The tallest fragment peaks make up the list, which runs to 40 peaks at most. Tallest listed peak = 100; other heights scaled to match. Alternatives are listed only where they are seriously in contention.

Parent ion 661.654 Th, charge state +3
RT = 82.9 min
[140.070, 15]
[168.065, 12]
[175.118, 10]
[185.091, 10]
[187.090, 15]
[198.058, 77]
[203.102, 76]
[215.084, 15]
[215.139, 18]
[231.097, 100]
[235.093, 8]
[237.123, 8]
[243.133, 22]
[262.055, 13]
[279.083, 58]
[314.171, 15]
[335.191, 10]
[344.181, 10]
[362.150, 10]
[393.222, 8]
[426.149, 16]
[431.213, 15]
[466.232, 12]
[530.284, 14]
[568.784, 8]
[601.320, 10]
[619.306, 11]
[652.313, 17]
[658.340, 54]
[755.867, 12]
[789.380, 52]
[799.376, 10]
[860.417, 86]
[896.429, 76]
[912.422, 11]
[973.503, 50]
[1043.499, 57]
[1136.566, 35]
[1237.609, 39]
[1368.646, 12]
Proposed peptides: {"TEIEAAMTYLAMGAHFAR": 0.99}
Elemental formula: C87H135N23O26S2
Cleavages seen: 14 of 17
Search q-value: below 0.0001
Residues the ladder does not order: T1-E2, F16-A17
Assignments:
  175.118 y1
  393.222 y3
  530.284 y4
  601.320 y5
  658.340 y6
  789.380 y7
  860.417 y8
  973.503 y9
  1136.566 y10
  568.784 y10++
  1237.609 y11
  619.306 y11++
  1368.646 y12
  755.867 y14++
  231.097 b2
  344.181 b3
  203.102 a2
  215.139 internal EI-CO
  243.133 internal EI
  314.171 internal IEA
Likely interfering peptide: MM[+15.9949]FPFWMSTK/2 at m/z 661.29, with b2 279.083, y3 335.191, b3 426.149, y4 466.232, y5 652.313, y6 799.376, y7 896.429, y8 1043.499

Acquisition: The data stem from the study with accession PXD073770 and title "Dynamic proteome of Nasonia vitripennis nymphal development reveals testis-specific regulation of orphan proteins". Material from Nasonia vitripennis was analysed. Proteomic profiling of heads, legs and testes of Nasonia vitripennis males across four successive pupal stages (white, red-eyed white, bicolor, black nymph), with a focus on testis differentiation. Each tissue and stage was sampled as three independent pools of 64 wasps. Digested with trypsin. Spectra from Q Exactive HF.